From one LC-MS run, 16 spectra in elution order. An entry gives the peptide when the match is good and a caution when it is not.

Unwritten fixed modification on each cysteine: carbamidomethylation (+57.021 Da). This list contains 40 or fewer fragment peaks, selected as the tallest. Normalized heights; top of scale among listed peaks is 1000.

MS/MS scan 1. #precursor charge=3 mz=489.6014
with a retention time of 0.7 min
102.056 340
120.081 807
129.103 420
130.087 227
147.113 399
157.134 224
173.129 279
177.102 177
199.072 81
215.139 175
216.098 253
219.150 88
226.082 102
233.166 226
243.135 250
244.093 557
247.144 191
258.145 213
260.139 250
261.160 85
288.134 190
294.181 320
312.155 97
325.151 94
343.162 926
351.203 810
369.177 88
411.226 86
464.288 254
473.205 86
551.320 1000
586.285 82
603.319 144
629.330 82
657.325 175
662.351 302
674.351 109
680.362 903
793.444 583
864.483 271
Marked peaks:
ion	m/z
y_1	147.113
y_2	294.181
y_3	351.203
y_4	464.288
y_5	551.320
y_6	680.362
y_7	793.444
y_8	864.483
b_2	244.093
b_3	343.162
b_5	603.319
b_6	674.351
y_1-H2O	129.103
y_1-NH3	130.087
y_6-H2O	662.351
b_2-H2O	226.082
b_3-H2O	325.151
b_4-NH3	473.205
b_5-NH3	586.285
b_6-NH3	657.325
a_2	216.098
internal LE-CO	215.139
internal VF-CO	219.150
internal FL-CO	233.166
internal LE	243.135
internal VF	247.144
internal SLG	258.145
internal FL	261.160
immonium E	102.056
immonium F	120.081
Match: NEVFLALESLGFK
Assignment confidence: very strong, 99%
Also possible: nothing close
Modified residues: none
Formula: C69H107N15O20
Precursor error: +0.5 ppm
Neutral mass: 1465.782 Da

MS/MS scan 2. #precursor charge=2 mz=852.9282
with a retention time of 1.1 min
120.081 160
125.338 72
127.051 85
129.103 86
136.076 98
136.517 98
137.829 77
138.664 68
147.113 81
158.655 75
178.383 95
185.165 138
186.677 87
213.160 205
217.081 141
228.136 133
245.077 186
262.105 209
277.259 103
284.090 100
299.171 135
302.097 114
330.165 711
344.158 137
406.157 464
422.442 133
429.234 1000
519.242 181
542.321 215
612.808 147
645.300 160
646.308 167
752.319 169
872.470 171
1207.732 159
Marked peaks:
ion	m/z
y_2	262.105
y_4	406.157
y_5	519.242
b_2	217.081
b_3	330.165
b_4	429.234
b_5	542.321
y_2-NH3	245.077
y_3-NH3	302.097
internal IV-CO	185.165
internal IV	213.160
internal NI	228.136
internal ANI	299.171
Match: TDIVIQSMANILSGNE
Assignment confidence: strong, 90%
Also possible: nothing close
Modified residues: none
Formula: C71H121N19O27S
Precursor error: +1.1 ppm
Neutral mass: 1703.842 Da

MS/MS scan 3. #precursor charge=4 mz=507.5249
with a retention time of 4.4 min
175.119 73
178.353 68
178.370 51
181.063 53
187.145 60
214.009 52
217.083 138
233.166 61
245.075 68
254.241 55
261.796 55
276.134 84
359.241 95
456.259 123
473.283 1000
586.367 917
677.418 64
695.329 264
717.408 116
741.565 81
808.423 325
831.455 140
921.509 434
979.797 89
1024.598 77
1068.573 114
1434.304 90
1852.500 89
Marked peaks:
ion	m/z
y_1	175.119
y_3	359.241
y_4	473.283
y_5	586.367
y_6	717.408
y_7	831.455
b_2	245.075
b_6	695.329
b_7	808.423
b_8	921.509
b_9	1068.573
y_4-NH3	456.259
a_2	217.083
internal FQ	276.134
Match: DEVTHLILFQNMINALR
Assignment confidence: very strong, 99%
Also possible: nothing close
Modified residues: none
Formula: C90H147N25O26S
Precursor error: +1.7 ppm
Neutral mass: 2026.070 Da

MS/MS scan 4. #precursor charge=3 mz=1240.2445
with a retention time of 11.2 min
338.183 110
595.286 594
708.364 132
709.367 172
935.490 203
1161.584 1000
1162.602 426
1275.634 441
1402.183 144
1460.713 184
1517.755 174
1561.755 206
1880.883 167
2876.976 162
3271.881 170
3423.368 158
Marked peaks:
ion	m/z
y_2	338.183
y_4	595.286
y_5	708.364
y_7	935.490
y_9	1161.584
y_10	1275.634
y_12	1460.713
y_13	1561.755
Match: IGVHDNEVFQTLYYEAM[Oxidation]MTGQNPENLIEQYR
Assignment confidence: weak, 45%
Also possible: IGVHDNEVFQTLYYEAMM[Oxidation]TGQNPENLIEQYR - weak, 40%
Neutral mass: 3717.712 Da

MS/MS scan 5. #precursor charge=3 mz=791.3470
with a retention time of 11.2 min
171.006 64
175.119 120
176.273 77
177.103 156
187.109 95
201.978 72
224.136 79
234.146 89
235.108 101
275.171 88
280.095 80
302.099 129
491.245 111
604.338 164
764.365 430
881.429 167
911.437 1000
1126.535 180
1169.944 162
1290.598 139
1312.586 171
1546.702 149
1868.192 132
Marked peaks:
ion	m/z
y_2	234.146
y_4	491.245
y_5	604.338
y_6	764.365
y_7	911.437
a_2	177.103
internal SV	187.109
internal DAD	302.099
Match: GFM[Oxidation]DFFNSVDADVFCIQESK
Assignment confidence: strong, 90%
Also possible: nothing close
Modified residues: oxidation on M3
Formula: C105H150N24O35S2
Precursor error: +2.3 ppm
Neutral mass: 2371.019 Da

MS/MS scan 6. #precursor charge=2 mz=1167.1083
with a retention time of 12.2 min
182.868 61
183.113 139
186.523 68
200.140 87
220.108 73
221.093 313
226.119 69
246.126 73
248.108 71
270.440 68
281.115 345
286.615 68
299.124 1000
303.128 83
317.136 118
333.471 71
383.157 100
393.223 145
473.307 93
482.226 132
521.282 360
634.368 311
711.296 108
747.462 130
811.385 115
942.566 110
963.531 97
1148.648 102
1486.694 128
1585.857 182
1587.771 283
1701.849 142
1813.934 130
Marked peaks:
ion	m/z
y_7	811.385
b_4	393.223
b_5	521.282
b_6	634.368
b_7	747.462
b_9	963.531
Match: GVVHQLITDLAVFEFSNNAMK
Assignment confidence: strong, 90%
Also possible: nothing close
Modified residues: none
Formula: C105H165N27O31S
Precursor error: +5.8 ppm
Neutral mass: 2332.202 Da

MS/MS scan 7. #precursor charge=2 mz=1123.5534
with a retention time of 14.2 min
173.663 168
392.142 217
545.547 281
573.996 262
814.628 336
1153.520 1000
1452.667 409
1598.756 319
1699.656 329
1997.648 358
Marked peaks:
ion	m/z
y_9	1153.520
y_12	1452.667
Match: IIYLGSFAEVPAM[Oxidation]FNTWDR
Assignment confidence: weak, 60%
Also possible: anything else - weak, 40%
Neutral mass: 2245.092 Da

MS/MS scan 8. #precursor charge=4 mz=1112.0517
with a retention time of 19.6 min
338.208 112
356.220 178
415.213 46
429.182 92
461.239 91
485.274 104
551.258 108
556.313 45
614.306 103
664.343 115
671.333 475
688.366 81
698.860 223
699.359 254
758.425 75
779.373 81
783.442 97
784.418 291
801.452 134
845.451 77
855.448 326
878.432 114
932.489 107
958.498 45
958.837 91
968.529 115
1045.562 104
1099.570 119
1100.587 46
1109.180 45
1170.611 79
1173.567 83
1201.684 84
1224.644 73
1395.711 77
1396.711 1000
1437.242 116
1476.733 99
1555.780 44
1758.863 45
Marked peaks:
ion	m/z
y_3	415.213
y_5	614.306
y_6	671.333
y_7	784.418
y_8	855.448
y_9	968.529
y_10	1099.570
y_11	1170.611
y_13	1396.711
y_13²⁺	698.860
b_3	356.220
b_6	688.366
b_7	801.452
b_3-H2O	338.208
b_4-H2O	485.274
b_5-H2O	556.313
b_7-H2O	783.442
internal PEAM	429.182
y_13²⁺+i	699.359
Match: EILFANLETADNYYSSLQSEHINSPLVPEAMLALGQAHMK
Assignment confidence: strong, 90%
Also possible: nothing close
Modified residues: none
Formula: C197H306N50O63S2
Precursor error: +1.3 ppm
Neutral mass: 4444.178 Da

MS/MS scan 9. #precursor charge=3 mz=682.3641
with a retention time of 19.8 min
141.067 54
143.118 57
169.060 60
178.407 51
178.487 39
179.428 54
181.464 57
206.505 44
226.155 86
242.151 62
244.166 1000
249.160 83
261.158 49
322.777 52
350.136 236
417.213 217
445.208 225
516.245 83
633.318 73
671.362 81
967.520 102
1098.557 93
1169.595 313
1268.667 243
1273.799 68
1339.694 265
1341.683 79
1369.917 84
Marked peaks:
ion	m/z
y_2	244.166
y_12²⁺	671.362
b_3	350.136
b_6	633.318
y_2-H2O	226.155
b_2-H2O	169.060
b_4-H2O	445.208
b_5-H2O	516.245
internal AVA	242.151
Match: EGYLAVAMSGEIVLRPDPK
Assignment confidence: weak, 60%
Also possible: anything else - weak, 40%
Neutral mass: 2044.070 Da

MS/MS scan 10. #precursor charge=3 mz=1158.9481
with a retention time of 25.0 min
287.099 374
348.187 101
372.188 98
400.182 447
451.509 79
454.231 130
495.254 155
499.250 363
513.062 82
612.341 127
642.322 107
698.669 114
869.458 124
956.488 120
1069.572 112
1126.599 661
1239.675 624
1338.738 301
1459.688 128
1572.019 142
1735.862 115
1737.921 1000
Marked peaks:
ion	m/z
y_15²⁺	869.458
b_16	1737.921
b_19-H2O²⁺	1069.572
Match: ILIGLFLSFLSM[Oxidation]EAGERVYAIFNVQAVQDSK
Assignment confidence: weak, 60%
Also possible: anything else - weak, 40%
Neutral mass: 3473.822 Da

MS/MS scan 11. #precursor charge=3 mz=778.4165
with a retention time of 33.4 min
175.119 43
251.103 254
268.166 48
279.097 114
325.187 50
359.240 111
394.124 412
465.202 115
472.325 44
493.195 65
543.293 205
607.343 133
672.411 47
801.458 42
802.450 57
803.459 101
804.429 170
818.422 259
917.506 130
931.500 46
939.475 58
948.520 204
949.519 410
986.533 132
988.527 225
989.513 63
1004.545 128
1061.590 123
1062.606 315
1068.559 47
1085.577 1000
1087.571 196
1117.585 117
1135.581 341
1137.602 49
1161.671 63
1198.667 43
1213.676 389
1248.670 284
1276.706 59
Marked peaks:
ion	m/z
y_8	818.422
y_9	931.500
y_10	988.527
y_11	1085.577
y_11²⁺	543.293
y_12	1198.667
b_8	804.429
b_9	917.506
b_10	1004.545
b_11	1135.581
b_12	1248.670
y_11-NH3	1068.559
b_10-H2O	986.533
b_11-H2O	1117.585
internal IPG	268.166
internal PGLG	325.187
Match: KLGSMSSLISMIPGLGNMANALK
Assignment confidence: strong, 90%
Also possible: nothing close
Modified residues: none
Formula: C100H177N27O30S3
Precursor error: -1.7 ppm
Neutral mass: 2332.228 Da

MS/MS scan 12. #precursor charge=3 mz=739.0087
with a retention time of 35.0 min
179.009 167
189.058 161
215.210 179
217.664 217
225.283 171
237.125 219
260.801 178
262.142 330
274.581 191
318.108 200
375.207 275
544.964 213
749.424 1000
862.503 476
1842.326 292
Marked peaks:
ion	m/z
y_2	262.142
y_6	749.424
y_6²⁺	375.207
y_7	862.503
b_3	318.108
Match: ADMYTYGFGTDMLFNIIDK
Assignment confidence: weak, 60%
Also possible: anything else - weak, 40%
Neutral mass: 2214.004 Da

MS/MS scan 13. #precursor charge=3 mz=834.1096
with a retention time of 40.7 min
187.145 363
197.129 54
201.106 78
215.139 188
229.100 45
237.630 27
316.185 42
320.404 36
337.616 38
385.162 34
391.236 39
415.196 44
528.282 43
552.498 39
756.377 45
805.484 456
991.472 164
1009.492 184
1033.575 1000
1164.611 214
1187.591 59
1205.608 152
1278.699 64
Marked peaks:
ion	m/z
y_3²⁺	187.145
y_7	805.484
y_9	1033.575
y_10	1164.611
b_2	215.139
b_3	316.185
b_10	1009.492
b_2-H2O	197.129
b_10-H2O	991.472
b_12-H2O	1205.608
internal MP-CO	201.106
internal MP	229.100
Match: TLTSSFESGVITLMPMPSFTLIK
Assignment confidence: strong, 90%
Also possible: nothing close
Modified residues: none
Formula: C114H186N24O34S2
Precursor error: +2.6 ppm
Neutral mass: 2499.307 Da

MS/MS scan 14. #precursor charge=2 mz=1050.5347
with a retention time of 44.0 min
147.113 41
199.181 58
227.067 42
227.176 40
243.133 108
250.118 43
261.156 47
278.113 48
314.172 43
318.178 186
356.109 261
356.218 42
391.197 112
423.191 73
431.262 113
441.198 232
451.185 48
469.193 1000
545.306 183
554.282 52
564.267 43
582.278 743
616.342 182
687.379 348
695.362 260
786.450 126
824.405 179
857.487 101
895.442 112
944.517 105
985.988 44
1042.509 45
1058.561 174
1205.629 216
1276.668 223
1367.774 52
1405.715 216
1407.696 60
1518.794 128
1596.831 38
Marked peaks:
ion	m/z
y_1	147.113
y_2	261.156
y_3	318.178
y_4	431.262
y_5	545.306
y_6	616.342
y_7	687.379
y_8	786.450
y_9	857.487
y_10	944.517
y_11	1058.561
y_12	1205.629
y_13	1276.668
y_14	1405.715
y_15	1518.794
b_2	227.067
b_3	356.109
b_4	469.193
b_5	582.278
b_6	695.362
b_7	824.405
b_8	895.442
b_9	1042.509
b_4-H2O	451.185
b_5-H2O	564.267
a_4	441.198
a_5	554.282
internal LL-CO	199.181
internal LL	227.176
internal EL	243.133
internal LEA	314.172
internal ELL	356.218
Match: [Gln->pyro-Glu]-QDELLLEAFNSAVAANIGNK
Assignment confidence: very strong, 99%
Also possible: nothing close
Modified residues: cyclisation to pyroglutamate on the N-terminus
Formula: C92H146N24O32
Precursor error: +0.6 ppm
Neutral mass: 2099.055 Da

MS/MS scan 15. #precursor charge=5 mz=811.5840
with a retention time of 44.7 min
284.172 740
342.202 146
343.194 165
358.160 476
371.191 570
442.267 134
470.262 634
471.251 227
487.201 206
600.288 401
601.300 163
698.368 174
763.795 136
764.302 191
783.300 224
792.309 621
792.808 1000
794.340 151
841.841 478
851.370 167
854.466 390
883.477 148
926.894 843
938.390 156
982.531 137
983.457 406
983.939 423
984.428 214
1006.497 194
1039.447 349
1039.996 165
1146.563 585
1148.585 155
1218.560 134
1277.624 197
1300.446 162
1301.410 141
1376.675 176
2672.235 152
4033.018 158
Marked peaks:
ion	m/z
y_2	284.172
y_13²⁺	763.795
y_14²⁺	792.309
y_15²⁺	841.841
y_17²⁺	926.894
y_19²⁺	1039.996
y_22²⁺	1218.560
b_4	371.191
b_5	470.262
b_7	698.368
b_9	854.466
b_11	1146.563
b_12	1277.624
b_13	1376.675
y_14-H2O²⁺	783.300
a_5	442.267
internal EIV	342.202
internal LED	358.160
internal ELED	487.201
y_13²⁺+i	764.302
y_14²⁺+i	792.808
Match: GAEIVLDGVEYMVLELEDILGIVGSGSCCHTNSHDHK
Assignment confidence: strong, 90%
Also possible: nothing close
Modified residues: only the fixed ones
Formula: C172H273N47O60S3
Precursor error: -2.0 ppm
Neutral mass: 4052.884 Da

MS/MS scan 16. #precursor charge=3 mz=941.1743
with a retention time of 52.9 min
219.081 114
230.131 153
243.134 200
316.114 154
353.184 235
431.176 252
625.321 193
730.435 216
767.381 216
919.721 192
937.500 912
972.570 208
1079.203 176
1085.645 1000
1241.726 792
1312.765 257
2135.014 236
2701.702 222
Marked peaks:
ion	m/z
y_6	730.435
y_8	972.570
y_9	1085.645
y_11	1241.726
y_12	1312.765
b_7	767.381
b_9	937.500
b_3-H2O	353.184
internal IE	243.134
internal EDA	316.114
internal SVED	431.176
Match: EQIADPLGISVEDAAAGVIELLDLELK
Assignment confidence: strong, 90%
Also possible: nothing close
Modified residues: none
Formula: C125H209N29O44
Precursor error: +0.1 ppm
Neutral mass: 2820.501 Da

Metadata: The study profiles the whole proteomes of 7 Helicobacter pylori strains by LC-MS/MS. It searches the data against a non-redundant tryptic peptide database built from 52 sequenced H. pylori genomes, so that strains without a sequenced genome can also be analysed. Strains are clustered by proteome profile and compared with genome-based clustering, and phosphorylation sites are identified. Sample details: organism: Helicobacter pylori. Digested with trypsin.